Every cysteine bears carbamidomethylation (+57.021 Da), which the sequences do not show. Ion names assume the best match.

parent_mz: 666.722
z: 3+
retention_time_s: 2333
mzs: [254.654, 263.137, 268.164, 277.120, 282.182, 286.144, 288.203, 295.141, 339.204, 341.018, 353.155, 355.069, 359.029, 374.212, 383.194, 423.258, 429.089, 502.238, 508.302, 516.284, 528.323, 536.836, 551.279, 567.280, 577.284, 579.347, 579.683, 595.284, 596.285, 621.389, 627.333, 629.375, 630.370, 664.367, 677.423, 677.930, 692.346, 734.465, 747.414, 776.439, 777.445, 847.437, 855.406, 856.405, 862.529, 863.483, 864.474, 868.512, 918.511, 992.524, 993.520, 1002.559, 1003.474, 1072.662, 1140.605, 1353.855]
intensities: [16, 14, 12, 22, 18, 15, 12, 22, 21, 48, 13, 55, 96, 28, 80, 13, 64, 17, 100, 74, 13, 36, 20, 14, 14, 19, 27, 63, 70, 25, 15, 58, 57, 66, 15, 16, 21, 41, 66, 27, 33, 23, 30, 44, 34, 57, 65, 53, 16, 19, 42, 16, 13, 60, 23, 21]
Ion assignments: y4(2+) at 254.65, b2 at 263.14, int(PGL) at 268.16, int(PAL) at 282.18, int(PLQ) at 339.20, int(PGLD) at 383.19, y7-NH3(2+) at 423.26, y4 at 508.30, y9-NH3(2+) at 528.32, y9(2+) at 536.84, int(PGLDPA) at 551.28, y16(3+) at 579.35, y16(3+) isotope at 579.68, y5 at 621.39, y12(2+) at 677.42, y12(2+) isotope at 677.93, y6 at 734.47, y7 at 862.53, y16(2+) at 868.51, y9 at 1072.66, y12 at 1353.86
Shortlist: {"VYPGLDPALPLQLLPHVR": "very likely, 90%"}
Modifications: none
Cleavages seen: 7 of 17
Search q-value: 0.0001
Measured neutral mass: 1997.144 Da
Stretches of unproven order: V1-Y2, P3-D6, P7-L9, P10-L11, P15-R18
Further peaks fit a co-eluting peptide: THNLEPYFESFINNLR, 3+, precursor 665.33. Ions: y2 at 288.20, b3 at 353.16, b5 at 595.28, y5 at 629.38, y6 at 776.44, b7 at 855.41, y8 at 992.52

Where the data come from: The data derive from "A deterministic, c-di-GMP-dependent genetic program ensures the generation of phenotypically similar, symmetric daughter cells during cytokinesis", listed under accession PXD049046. The biological source of the sample is Myxococcus xanthus. Experimental condition: material: cells; treatment: biotin 100 µM and cephalexin 35 µg/ml; time: 4 h; medium: 1% CTT liquid medium; extract: streptavidin enrichment of biotinylated proteins, on-bead tryptic digest. Digestion protease: trypsin. MS instrument: Orbitrap Exploris 480 | fragmentation: HCD.